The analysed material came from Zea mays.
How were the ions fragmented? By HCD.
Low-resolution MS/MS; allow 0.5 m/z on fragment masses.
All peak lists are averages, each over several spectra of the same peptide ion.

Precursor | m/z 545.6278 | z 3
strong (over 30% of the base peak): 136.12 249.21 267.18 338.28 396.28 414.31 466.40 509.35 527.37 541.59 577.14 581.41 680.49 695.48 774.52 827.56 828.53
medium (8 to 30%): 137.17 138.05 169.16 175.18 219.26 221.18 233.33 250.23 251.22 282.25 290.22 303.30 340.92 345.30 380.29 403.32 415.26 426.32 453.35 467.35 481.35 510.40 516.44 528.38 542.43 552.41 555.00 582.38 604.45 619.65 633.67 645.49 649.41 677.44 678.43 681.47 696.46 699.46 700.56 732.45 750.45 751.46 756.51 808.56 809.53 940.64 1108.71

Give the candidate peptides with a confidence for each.
EHFLPAIFVDYRK
Est. probability: 99%

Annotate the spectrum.
136.12 imm Y | 249.21 b2-H2O | 267.18 b2 | 303.30 y2 | 338.28 y8+++ | 340.92 y5++ | 414.31 b3 or y6++ | 466.40 y3 | 467.35 y3 isotope | 509.35 b4-H2O | 510.40 b4-H2O isotope | 527.37 b4 | 528.38 b4 isotope | 555.00 y9++ | 581.41 y4 | 582.38 y4 isotope | 677.44 b6-H2O | 678.43 b6-H2O isotope | 680.49 y5 | 681.47 y5 isotope | 695.48 b6 | 696.46 b6 isotope | 808.56 b7 | 809.53 b7 isotope | 827.56 y6 | 828.53 y6 isotope | 940.64 y7 | 1108.71 y9

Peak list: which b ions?
b2, b4, b6 and b7.